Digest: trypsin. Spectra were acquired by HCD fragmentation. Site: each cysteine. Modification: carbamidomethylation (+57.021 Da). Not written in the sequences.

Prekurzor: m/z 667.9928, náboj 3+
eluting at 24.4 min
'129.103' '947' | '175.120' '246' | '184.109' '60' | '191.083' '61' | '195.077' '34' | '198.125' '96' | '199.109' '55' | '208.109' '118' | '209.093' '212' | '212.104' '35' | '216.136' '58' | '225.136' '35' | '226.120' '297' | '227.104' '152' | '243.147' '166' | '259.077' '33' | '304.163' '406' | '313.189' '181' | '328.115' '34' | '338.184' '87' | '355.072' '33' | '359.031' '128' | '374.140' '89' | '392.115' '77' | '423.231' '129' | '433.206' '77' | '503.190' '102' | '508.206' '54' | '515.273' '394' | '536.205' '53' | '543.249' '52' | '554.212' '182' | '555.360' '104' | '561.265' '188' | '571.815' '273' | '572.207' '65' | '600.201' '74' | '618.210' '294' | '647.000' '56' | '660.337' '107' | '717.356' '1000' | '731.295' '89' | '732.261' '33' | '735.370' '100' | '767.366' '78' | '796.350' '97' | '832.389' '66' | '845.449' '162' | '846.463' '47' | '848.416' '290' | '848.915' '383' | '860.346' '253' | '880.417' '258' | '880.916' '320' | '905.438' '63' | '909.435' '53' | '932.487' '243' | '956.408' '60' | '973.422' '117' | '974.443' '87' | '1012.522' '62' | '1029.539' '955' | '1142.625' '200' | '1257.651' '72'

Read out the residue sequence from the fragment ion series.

Taking the precursor at m/z 667.9928 with its charge of 3+, we get a neutral mass of 2000.957 Da.

y ions read from the C-terminal end; the starting point is water plus a proton (19.018):
y1 175.120: +156.102 = R
y2 304.163: +129.043 = E
y3 433.206: +129.043 = E
y4 561.265: +128.059 = Q
y5 660.337: +99.072 = V
y6 717.356: +57.019 = G
y7 845.449: +128.093 = K
y8 932.487: +87.038 = S
y9 1029.539: +97.052 = P
y10 1142.625: +113.086 = L/I
y11 1257.651: +115.026 = D
Last y -> MH+ (whole peptide): 744.31 = unidentified residues

b ions: N-terminus first, starting mass one proton (1.007):
b2 243.147: +242.140 = a gap that may be E + L/I, or K + N (this step gives no order)
b? 860.346: +617.199 = unidentified residues

Joining the ladders at b 243.147 and y 1257.651: 502.17 = unidentified residues

That gives <gap 242.140><gap 502.17>DLPSKGVQEER; these steps do not settle the rest. Leu and Ile weigh the same, so both are written L.

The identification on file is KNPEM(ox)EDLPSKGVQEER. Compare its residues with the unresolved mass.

242.140: KN, 242.138 by calculation
502.17: PEM(ox)E, 502.173 by calculation
Total: 2000.947 Da calculated, 2000.957 Da from the precursor.

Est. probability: 99%
Explained peaks: y1 at 175.12 | NP-28 internal at 184.11 | SK-18 internal at 198.13 | PE-28 internal at 199.11 | PE-18 internal at 209.09 | NP internal at 212.10 | SK internal at 216.14 | b2-18 at 225.14 | b2-17 at 226.12 | PE internal at 227.10 | b2 at 243.15 | y2 at 304.16 | PSK internal at 313.19 | PEM(ox) internal at 374.14 | M(ox)ED internal at 392.12 | y7^2+ at 423.23 | y3 at 433.21 | y9^2+ at 515.27 | y4 at 561.27 | y10^2+ at 571.82 | PEM(ox)ED internal at 618.21 | y5 at 660.34 | y6 at 717.36 | PEM(ox)EDL internal at 731.30 | y13-64^2+ at 735.37 | y13^2+ at 767.37 | b7-64 at 796.35 | y7 at 845.45 | y15-64^2+ at 848.42 | y15-64^2+ 13C at 848.92 | b7 at 860.35 | y15^2+ at 880.42 | y15^2+ 13C at 880.92 | b8-64 at 909.44 | y8 at 932.49 | b8-17 at 956.41 | y9 at 1029.54 | y10 at 1142.63 | y11 at 1257.65